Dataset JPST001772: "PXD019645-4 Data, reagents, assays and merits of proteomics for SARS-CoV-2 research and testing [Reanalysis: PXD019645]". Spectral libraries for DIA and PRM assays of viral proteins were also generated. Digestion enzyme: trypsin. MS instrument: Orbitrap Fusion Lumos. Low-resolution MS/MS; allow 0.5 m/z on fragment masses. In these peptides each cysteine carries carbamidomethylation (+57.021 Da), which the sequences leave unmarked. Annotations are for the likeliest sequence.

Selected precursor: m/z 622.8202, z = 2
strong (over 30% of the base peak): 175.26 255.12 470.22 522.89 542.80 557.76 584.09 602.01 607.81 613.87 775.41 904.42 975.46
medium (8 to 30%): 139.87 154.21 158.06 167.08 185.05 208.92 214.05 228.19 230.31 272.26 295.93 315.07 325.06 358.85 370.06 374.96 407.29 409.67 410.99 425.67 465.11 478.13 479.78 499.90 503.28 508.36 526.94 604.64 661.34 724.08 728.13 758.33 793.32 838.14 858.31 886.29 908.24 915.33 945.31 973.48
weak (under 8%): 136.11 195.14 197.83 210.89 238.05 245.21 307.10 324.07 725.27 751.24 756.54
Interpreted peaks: 175.26 y1 +R, 272.26 y2 +P, 503.28 y5 +GSS, 661.34 y7 +GT, 775.41 y8 +N, 904.42 y9 +E, 975.46 y10 +A, 470.22 b4, 973.48 b10, 158.06 y1-NH3, 255.12 y2-NH3, 758.33 y8-NH3, 324.07 b3-NH3, 613.87 precursor-H2O(2+)
ID: IRAENGTGSSPR
Probability correct: 99%
Modified residues: none; Calculated mass: 1243.6269 Da; Error: -0.9 ppm; Cleavages seen: 7 of 11; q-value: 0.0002; Precursor neutral mass: 1243.626 Da; Order taken from the database: I1-R2, G6-T7, G8-S10